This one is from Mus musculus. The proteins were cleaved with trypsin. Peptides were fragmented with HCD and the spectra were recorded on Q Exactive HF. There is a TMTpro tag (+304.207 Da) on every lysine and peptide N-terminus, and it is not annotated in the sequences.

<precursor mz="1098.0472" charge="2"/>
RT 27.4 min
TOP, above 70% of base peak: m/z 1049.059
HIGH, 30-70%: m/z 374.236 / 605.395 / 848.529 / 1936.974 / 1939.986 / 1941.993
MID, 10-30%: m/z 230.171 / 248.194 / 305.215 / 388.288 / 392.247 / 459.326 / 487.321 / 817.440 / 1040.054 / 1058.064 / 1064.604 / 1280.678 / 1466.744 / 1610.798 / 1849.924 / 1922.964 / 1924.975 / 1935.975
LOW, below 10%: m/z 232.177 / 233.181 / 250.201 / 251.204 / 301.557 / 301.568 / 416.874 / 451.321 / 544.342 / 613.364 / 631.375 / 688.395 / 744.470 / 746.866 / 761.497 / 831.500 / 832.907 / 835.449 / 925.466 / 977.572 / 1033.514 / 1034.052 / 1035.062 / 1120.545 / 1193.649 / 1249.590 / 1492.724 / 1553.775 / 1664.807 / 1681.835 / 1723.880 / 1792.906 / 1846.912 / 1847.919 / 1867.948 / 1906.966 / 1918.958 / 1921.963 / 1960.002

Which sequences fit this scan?
S[+79.9663]LGSGESESESRPGK
Assignment confidence: 99%

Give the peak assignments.
305.215 (whole tag), 451.321 (y1), 487.321 (b2-H3PO4), 544.342 (b3-H3PO4), 605.395 (y3), 631.375 (b4-H3PO4), 688.395 (b5-H3PO4), 744.470 (y4-NH3), 746.866 (b12-H3PO4(2+)), 761.497 (y4), 817.440 (b6-H3PO4), 831.500 (y5-NH3), 848.529 (y5), 977.572 (y6), 1033.514 (b8-H3PO4), 1049.059 (precursor-H3PO4(2+)), 1064.604 (y7), 1120.545 (b9-H3PO4), 1193.649 (y8), 1249.590 (b10-H3PO4), 1280.678 (y9), 1466.744 (y11), 1492.724 (b12-H3PO4), 1553.775 (y12), 1610.798 (y13), 1723.880 (y14)